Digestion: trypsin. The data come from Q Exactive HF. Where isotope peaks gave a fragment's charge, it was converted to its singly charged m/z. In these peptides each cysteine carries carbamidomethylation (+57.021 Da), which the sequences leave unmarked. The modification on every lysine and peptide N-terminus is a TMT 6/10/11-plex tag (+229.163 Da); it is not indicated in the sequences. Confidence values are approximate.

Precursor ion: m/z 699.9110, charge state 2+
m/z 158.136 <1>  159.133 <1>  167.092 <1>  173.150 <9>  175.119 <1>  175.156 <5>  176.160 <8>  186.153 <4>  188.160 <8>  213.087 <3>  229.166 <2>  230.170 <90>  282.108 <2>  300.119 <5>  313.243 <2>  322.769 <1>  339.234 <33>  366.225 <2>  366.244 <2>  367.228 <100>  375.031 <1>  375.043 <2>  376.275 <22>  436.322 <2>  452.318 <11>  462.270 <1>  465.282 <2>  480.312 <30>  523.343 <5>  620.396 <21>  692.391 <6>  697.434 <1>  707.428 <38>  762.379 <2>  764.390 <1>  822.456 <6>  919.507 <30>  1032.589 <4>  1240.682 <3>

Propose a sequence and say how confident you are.
HIPDSPFK - firm

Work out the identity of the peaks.
y1 +K 376.275
y2 +F 523.343
y3 +P 620.396
y4 +S 707.428
y5 +D 822.456
y6 +P 919.507
y7 +I 1032.589
b1 +H 367.228
b2 +I 480.312
b4 +PD 692.391
a1 339.234
a2 452.318
internal-PD 213.087
internal-PDS-H2O 282.108
internal-PDS 300.119
tag ion 230.170

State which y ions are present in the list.
y1, y2, y3, y4, y5, y6 and y7.

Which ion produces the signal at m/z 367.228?
Ion b1 is the peak at m/z 367.228: the first residue (H), charge 1+.

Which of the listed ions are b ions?
b1, b2 and b4.

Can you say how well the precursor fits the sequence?
Theoretical m/z 699.9109; mass error +0.1 ppm.